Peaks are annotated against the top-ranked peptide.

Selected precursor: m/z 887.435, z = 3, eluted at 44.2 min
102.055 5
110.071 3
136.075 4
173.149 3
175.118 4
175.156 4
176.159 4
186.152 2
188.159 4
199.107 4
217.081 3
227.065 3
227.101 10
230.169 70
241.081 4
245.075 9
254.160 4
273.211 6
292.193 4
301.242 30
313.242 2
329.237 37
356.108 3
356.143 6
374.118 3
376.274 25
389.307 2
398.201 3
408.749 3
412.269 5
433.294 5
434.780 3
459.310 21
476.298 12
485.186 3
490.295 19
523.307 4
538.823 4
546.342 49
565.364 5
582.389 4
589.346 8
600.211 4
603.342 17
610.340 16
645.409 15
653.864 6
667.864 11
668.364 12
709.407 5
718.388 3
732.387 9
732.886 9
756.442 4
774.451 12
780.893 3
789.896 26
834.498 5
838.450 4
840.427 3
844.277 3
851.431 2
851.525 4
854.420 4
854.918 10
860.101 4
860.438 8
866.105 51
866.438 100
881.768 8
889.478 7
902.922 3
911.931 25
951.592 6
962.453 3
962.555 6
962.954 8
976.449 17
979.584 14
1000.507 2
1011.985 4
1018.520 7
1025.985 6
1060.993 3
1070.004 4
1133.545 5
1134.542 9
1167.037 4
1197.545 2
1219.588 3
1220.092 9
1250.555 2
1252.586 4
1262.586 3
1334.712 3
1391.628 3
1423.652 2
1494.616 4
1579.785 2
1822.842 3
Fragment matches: y1 +K(tmt) (376.27) | y2 +M(ox) (523.31) | y3 +S (610.34) | y4 +V (709.41) | y5 +E (838.45) | y8 +DED (1197.55) | b1 +(tmt)-V (329.24) | b3 +PR (582.39) | b6 +PTA (851.53) | b7 +Q (979.58) | b7²⁺ (490.30) | b8²⁺ +P (538.82) | b9²⁺ +E (603.34) | b10 +E (1334.71) | b10²⁺ (667.86) | b11²⁺ +E (732.39) | b12²⁺ +D (789.90) | b13²⁺ +E (854.42) | b14 +D (1822.84) | b14²⁺ (911.93) | b15²⁺ +E (976.45) | b16²⁺ +V (1025.99) | y2-CH4SO (459.31) | y3-CH4SO (546.34) | y4-CH4SO (645.41) | y5-CH4SO (774.45) | y6-CH4SO (889.48) | y7-CH4SO (1018.52) | y8-CH4SO (1133.55) | y9-CH4SO (1262.59) | y10-CH4SO (1391.63) | b3-NH3 (565.36) | b6-NH3 (834.50) | b7-NH3 (962.56) | b12-H2O²⁺ (780.89) | b14-H2O²⁺ (902.92) | b17-NH3²⁺ (1060.99) | a1 (301.24) | a7 (951.59) | precursor-CH4SO³⁺ (866.11) | precursor-NH3³⁺ (881.77) | int. EED-H2O (356.11) | int. PEE (356.14) | int. EED (374.12) | int. PTAQ (398.20) | int. PEEE (485.19) | int. PEEED (600.21) | immonium E (102.06) | intact tag (230.17) | b10²⁺ M+1 (668.36) | b11²⁺ M+1 (732.89) | precursor-CH4SO³⁺ M+1 (866.44)
Best hit: (tmt)-VPRPTAQPEEEDEDEVSM(ox)K(tmt) (0.99)
Modifications: a TMT 6/10/11-plex tag on the N-terminus, oxidation on M18 and a TMT 6/10/11-plex tag on K19 | Share of listed intensity explained: 76% | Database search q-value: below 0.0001 | Species: Mus musculus | Order not fixed by the main ion series: P2-R3, P4-A6

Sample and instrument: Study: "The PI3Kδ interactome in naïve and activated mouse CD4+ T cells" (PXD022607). The origin of the sample is Mus musculus. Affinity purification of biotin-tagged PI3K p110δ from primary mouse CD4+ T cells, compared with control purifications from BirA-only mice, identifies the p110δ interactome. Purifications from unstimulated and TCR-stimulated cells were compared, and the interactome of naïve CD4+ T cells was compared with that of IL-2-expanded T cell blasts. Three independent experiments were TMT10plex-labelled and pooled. Experimental condition: material: CD4+ T cell blasts; extract: streptavidin affinity purification; mixed: p110δ-AviTag vs control pull-down, unstimulated vs TCR-stimulated. Proteolysis was carried out with trypsin. Fragmentation: HCD; instrument: Q Exactive Plus.